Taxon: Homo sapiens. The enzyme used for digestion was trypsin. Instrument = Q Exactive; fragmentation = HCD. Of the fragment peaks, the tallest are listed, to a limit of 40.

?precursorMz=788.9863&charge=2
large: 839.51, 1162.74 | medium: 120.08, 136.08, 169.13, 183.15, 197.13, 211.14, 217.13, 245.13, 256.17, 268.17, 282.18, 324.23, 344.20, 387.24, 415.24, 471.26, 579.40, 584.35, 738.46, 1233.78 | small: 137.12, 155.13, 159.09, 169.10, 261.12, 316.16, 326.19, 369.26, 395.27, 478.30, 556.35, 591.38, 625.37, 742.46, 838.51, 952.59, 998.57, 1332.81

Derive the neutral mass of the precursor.
Subtract 1.00728 from the m/z and multiply the result by 2: 1575.958 Da.

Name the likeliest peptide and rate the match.
FPVAPLIPYPLITK(+8)
Probability: 99%
Lower-ranked matches: nothing close

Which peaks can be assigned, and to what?
155.13 (y(1)) | 256.17 (y(2)) | 369.26 (y(3)) | 579.40 (y(5)) | 742.46 (y(6)) | 839.51 (y(7)) | 952.59 (y(8)) | 1162.74 (y(10)) | 1233.78 (y(11)) | 245.13 (b(2)) | 344.20 (b(3)) | 415.24 (b(4)) | 625.37 (b(6)) | 738.46 (b(7)) | 998.57 (b(9)) | 137.12 (y(1)-H2O) | 326.19 (b(3)-H2O) | 217.13 (a(2)) | 387.24 (a(4)) | 169.10 (int AP) | 169.13 (int PV-CO) | 183.15 (int PL-CO) | 197.13 (int PV) | 211.14 (int PL) | 261.12 (int PY) | 268.17 (int PVA) | 282.18 (int APL) | 324.23 (int PLI) | 395.27 (int APLI) | 471.26 (int IPYP) | 478.30 (int PVAPL) | 584.35 (int PLIPY) | 591.38 (int PVAPLI) | 120.08 (immonium F) | 136.08 (immonium Y)

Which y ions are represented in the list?
y1, y2, y3, y5, y6, y7, y8, y10 and y11.